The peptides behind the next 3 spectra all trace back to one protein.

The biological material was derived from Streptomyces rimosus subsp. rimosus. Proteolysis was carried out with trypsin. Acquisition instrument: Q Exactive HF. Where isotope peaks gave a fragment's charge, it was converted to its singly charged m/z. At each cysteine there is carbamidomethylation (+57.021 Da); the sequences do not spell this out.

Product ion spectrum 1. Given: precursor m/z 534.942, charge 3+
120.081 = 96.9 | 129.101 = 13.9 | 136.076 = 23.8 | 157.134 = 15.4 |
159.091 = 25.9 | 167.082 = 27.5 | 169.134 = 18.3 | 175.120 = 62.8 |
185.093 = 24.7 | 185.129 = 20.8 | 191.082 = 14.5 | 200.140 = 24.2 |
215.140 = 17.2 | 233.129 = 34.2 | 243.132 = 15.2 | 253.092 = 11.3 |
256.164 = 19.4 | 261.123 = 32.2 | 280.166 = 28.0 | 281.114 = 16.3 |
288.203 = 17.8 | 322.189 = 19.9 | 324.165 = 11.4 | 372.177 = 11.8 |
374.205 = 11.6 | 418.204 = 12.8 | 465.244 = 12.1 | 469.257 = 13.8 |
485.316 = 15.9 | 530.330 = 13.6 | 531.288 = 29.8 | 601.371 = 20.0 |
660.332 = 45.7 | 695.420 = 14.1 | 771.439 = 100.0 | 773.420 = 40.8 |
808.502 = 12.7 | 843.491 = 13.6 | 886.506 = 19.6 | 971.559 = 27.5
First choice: LAEACTALLELQDR
Chance of being right: 0.99
Runners-up: none
What each peak is:
120.081 = 96.9 <?> | 129.101 = 13.9 <?> | 136.076 = 23.8 <?> | 157.134 = 15.4 <a2> |
159.091 = 25.9 <?> | 167.082 = 27.5 <?> | 169.134 = 18.3 <?> | 175.120 = 62.8 <y1> |
185.093 = 24.7 <?> | 185.129 = 20.8 <b2> | 191.082 = 14.5 <?> | 200.140 = 24.2 <?> |
215.140 = 17.2 <?> | 233.129 = 34.2 <?> | 243.132 = 15.2 <?> | 253.092 = 11.3 <?> |
256.164 = 19.4 <?> | 261.123 = 32.2 <?> | 280.166 = 28.0 <?> | 281.114 = 16.3 <?> |
288.203 = 17.8 <?> | 322.189 = 19.9 <?> | 324.165 = 11.4 <?> | 372.177 = 11.8 <?> |
374.205 = 11.6 <?> | 418.204 = 12.8 <y3> | 465.244 = 12.1 <?> | 469.257 = 13.8 <?> |
485.316 = 15.9 <?> | 530.330 = 13.6 <?> | 531.288 = 29.8 <y4> | 601.371 = 20.0 <?> |
660.332 = 45.7 <y5> | 695.420 = 14.1 <?> | 771.439 = 100.0 <?> | 773.420 = 40.8 <y6> |
808.502 = 12.7 <?> | 843.491 = 13.6 <?> | 886.506 = 19.6 <y7> | 971.559 = 27.5 <?>

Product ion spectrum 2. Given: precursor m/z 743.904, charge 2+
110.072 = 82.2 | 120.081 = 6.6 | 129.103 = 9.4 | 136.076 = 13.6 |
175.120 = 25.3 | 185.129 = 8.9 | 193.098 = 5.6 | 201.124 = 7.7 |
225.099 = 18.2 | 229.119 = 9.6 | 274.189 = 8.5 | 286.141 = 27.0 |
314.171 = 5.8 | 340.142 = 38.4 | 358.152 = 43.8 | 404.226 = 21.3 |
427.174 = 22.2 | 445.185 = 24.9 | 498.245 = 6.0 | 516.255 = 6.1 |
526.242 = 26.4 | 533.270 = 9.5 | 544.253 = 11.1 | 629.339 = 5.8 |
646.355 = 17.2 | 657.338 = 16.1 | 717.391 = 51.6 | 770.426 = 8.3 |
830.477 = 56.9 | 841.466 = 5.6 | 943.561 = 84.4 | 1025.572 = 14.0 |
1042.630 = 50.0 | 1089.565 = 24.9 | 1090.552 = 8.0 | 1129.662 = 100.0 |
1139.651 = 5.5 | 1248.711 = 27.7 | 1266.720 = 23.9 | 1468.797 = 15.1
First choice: GYHSVLLALEGATR
Chance of being right: 0.99
Runners-up: none
What each peak is:
110.072 = 82.2 <imm H> | 120.081 = 6.6 <?> | 129.103 = 9.4 <?> | 136.076 = 13.6 <imm Y> |
175.120 = 25.3 <y1> | 185.129 = 8.9 <internal-LA> | 193.098 = 5.6 <a2> | 201.124 = 7.7 <?> |
225.099 = 18.2 <internal-HS> | 229.119 = 9.6 <?> | 274.189 = 8.5 <?> | 286.141 = 27.0 <?> |
314.171 = 5.8 <internal-ALE> | 340.142 = 38.4 <b3-H2O> | 358.152 = 43.8 <b3> | 404.226 = 21.3 <y4> |
427.174 = 22.2 <b4-H2O> | 445.185 = 24.9 <b4> | 498.245 = 6.0 <?> | 516.255 = 6.1 <a5> |
526.242 = 26.4 <b5-H2O> | 533.270 = 9.5 <y5> | 544.253 = 11.1 <b5> | 629.339 = 5.8 <a6> |
646.355 = 17.2 <y6> | 657.338 = 16.1 <b6> | 717.391 = 51.6 <y7> | 770.426 = 8.3 <b7> |
830.477 = 56.9 <y8> | 841.466 = 5.6 <b8> | 943.561 = 84.4 <y9> | 1025.572 = 14.0 <?> |
1042.630 = 50.0 <y10> | 1089.565 = 24.9 <?> | 1090.552 = 8.0 <?> | 1129.662 = 100.0 <y11> |
1139.651 = 5.5 <?> | 1248.711 = 27.7 <y12-H2O> | 1266.720 = 23.9 <y12> | 1468.797 = 15.1 <?>

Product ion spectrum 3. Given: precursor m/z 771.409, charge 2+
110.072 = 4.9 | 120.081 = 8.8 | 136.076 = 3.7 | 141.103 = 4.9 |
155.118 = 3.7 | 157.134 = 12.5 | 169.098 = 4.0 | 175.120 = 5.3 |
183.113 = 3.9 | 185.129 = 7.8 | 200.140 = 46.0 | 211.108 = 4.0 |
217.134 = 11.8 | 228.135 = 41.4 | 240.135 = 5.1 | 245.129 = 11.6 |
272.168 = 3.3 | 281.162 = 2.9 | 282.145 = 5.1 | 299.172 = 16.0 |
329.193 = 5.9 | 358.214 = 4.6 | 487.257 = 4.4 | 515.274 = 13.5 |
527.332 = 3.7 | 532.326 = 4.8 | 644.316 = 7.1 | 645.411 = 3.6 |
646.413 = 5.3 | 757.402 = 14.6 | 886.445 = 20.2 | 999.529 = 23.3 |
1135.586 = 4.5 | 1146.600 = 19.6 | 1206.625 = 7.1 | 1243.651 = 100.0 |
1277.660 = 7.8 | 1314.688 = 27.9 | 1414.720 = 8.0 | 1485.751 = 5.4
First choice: NIAPFLELEWGPR
Chance of being right: 0.99
Runners-up: none
What each peak is:
110.072 = 4.9 <?> | 120.081 = 8.8 <imm F> | 136.076 = 3.7 <?> | 141.103 = 4.9 <internal-AP-CO> |
155.118 = 3.7 <?> | 157.134 = 12.5 <internal-IA-CO> | 169.098 = 4.0 <internal-AP> | 175.120 = 5.3 <y1> |
183.113 = 3.9 <?> | 185.129 = 7.8 <internal-IA> | 200.140 = 46.0 <a2> | 211.108 = 4.0 <b2-NH3> |
217.134 = 11.8 <internal-PF-CO> | 228.135 = 41.4 <b2> | 240.135 = 5.1 <?> | 245.129 = 11.6 <internal-PF> |
272.168 = 3.3 <?> | 281.162 = 2.9 <b3-H2O> | 282.145 = 5.1 <b3-NH3> | 299.172 = 16.0 <b3> |
329.193 = 5.9 <y3> | 358.214 = 4.6 <internal-PFL> | 487.257 = 4.4 <internal-PFLE> | 515.274 = 13.5 <y4> |
527.332 = 3.7 <?> | 532.326 = 4.8 <?> | 644.316 = 7.1 <y5> | 645.411 = 3.6 <?> |
646.413 = 5.3 <?> | 757.402 = 14.6 <y6> | 886.445 = 20.2 <y7> | 999.529 = 23.3 <y8> |
1135.586 = 4.5 <?> | 1146.600 = 19.6 <y9> | 1206.625 = 7.1 <?> | 1243.651 = 100.0 <y10> |
1277.660 = 7.8 <?> | 1314.688 = 27.9 <y11> | 1414.720 = 8.0 <?> | 1485.751 = 5.4 <?>

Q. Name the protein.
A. D-lactate dehydrogenase (cytochrome) (SRIMR7_04535, A0ABY3YUR1).

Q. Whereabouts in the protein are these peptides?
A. LAEACTALLELQDR (439-452), NIAPFLELEWGPR (513-525), GYHSVLLALEGATR (969-982).

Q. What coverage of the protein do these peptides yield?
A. 41/985 residues (4%).